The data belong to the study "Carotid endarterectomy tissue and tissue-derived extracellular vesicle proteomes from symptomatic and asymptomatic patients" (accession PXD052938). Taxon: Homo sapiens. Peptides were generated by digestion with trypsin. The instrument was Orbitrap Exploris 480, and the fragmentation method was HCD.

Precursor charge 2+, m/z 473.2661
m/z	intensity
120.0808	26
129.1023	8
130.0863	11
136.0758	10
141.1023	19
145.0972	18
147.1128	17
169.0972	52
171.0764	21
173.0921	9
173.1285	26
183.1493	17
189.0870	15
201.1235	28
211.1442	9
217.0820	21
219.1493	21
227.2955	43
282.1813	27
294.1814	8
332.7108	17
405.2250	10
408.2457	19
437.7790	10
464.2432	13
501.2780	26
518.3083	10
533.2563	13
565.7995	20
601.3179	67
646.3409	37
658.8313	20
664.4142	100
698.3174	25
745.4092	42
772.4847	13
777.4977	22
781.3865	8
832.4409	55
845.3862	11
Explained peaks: y1 +K at 147.11, y4 +QEE at 533.26, y5 +L at 646.34, y6 +V at 745.41, y7 +S at 832.44, b2 +LS at 201.12, y1-H2O at 129.10, y1-NH3 at 130.09, b3-H2O at 282.18, a2 at 173.13
First choice: LSVLQEEK
Chance of being right: 0.99
Not ruled out: none found
Theoretical neutral mass: 944.5179 Da
Explained intensity: 28%
Precursor neutral mass: 944.518 Da
Order taken from the database: Q5-E7